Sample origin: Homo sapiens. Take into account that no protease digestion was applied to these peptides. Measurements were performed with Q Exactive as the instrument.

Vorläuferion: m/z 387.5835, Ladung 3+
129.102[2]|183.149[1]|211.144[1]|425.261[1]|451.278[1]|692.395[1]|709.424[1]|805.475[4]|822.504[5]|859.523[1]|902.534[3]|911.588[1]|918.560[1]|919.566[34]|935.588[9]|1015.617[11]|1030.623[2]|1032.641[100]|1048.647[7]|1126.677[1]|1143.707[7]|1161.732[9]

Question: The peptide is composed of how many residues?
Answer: Length: 9 residues.

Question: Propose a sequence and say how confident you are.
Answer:
- KPLLQRHRL, confident

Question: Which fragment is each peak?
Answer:
mz,ion
183.149,internal PL-CO
211.144,internal PL
425.261,y3
692.395,y5-NH3
709.424,y5
805.475,y6-NH3
822.504,y6
918.560,y7-NH3
935.588,y7
1015.617,y8-NH3
1032.641,y8

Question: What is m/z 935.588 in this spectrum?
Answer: Identity of m/z 935.588: y7 - the last 7 residues (LLQRHRL), charge 1+.